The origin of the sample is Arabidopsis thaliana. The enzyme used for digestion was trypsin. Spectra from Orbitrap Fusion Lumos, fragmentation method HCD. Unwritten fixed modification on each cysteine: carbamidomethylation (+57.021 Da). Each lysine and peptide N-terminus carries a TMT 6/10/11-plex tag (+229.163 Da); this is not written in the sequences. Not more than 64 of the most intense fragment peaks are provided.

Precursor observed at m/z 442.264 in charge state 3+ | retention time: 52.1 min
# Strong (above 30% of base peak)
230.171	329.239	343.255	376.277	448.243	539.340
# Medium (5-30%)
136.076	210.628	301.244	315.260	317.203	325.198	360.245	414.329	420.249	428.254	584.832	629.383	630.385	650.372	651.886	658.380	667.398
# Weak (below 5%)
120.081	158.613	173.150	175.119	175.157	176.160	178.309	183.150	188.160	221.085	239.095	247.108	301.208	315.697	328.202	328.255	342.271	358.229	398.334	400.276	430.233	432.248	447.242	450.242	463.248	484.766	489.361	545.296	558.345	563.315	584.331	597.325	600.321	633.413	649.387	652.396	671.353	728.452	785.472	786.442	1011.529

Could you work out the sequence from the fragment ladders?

In neutral form, the 3+ precursor at m/z 442.264 has a mass of 1323.770 Da.

y ladder from the C-terminus, baseline water + proton = 19.018:
y1 376.277: +357.259 = K(+229.16)
y2 539.340: +163.063 = Y
y3 667.398: +128.058 = Q
Mass difference, last y ion to MH+: 657.38 = residues not identified by this step

b ladder as read from the N-terminus, with a proton (1.007) as the base:
b1 317.203: +316.196 = S with the terminal +229.16
b2 448.243: +131.040 = M
b3 545.296: +97.053 = P
b4 658.380: +113.084 = L/I
b5 786.442: +128.062 = Q
Step from the final b ion to the whole peptide (MH+ - H2O): 520.32 = possibly K(+229.16) + Y

With a calculated mass of 1323.763 Da, SMPIQYK is the matched peptide. The ladders do not distinguish L from I.

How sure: very strong
Peak assignments: 136.076 (Y immonium), 230.171 (tag ion), 317.203 (b1), 376.277 (y1), 420.249 (a2), 430.233 (b2-18), 448.243 (b2), 539.340 (y2), 545.296 (b3), 630.385 (a4), 649.387 (y3-18), 650.372 (y3-17), 658.380 (b4), 667.398 (y3), 786.442 (b5)